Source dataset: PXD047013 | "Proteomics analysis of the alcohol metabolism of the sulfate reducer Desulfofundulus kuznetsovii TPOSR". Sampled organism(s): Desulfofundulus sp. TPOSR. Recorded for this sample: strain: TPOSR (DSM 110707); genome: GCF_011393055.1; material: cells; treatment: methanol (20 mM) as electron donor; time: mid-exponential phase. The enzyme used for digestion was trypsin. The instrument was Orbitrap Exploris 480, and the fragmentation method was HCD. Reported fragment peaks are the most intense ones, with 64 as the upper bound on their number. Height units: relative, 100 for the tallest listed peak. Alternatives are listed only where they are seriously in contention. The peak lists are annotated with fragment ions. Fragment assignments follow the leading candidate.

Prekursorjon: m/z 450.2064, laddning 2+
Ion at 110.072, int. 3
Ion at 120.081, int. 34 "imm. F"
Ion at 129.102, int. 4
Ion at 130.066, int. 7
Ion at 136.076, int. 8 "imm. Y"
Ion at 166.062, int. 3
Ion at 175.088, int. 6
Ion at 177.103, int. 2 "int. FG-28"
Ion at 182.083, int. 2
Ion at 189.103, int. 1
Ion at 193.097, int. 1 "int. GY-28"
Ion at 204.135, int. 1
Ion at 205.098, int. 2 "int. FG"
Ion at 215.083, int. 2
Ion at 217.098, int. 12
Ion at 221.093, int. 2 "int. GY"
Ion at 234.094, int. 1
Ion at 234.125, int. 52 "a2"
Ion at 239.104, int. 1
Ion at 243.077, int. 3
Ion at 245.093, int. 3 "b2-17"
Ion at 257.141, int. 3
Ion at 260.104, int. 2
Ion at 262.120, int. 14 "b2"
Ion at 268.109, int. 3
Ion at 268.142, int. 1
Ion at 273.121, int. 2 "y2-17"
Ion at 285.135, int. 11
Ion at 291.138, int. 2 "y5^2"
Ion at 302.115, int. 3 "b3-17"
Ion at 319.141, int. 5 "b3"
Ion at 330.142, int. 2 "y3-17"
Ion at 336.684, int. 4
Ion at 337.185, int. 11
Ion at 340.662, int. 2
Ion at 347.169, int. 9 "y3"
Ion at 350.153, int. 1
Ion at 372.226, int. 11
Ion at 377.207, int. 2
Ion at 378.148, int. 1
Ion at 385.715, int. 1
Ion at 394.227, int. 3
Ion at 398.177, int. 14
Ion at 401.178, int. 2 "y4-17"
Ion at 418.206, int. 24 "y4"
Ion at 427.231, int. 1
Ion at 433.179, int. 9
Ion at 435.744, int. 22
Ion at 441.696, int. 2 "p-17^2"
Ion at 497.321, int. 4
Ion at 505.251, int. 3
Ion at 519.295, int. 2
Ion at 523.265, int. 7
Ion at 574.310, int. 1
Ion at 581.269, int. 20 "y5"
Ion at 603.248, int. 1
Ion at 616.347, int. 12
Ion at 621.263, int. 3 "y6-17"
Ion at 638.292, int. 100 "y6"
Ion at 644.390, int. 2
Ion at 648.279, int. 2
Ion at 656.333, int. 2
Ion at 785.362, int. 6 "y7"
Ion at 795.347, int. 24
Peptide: NFGYAGRD
Conf.: secure, 99%
Other possibilities: none in contention
PTMs: none
Calculated monoisotopic mass: 898.3933 Da
Error: +5.5 ppm
Matched intensity: 59%
Bond coverage: 5 of 7
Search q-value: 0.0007
Measured neutral mass: 898.398 Da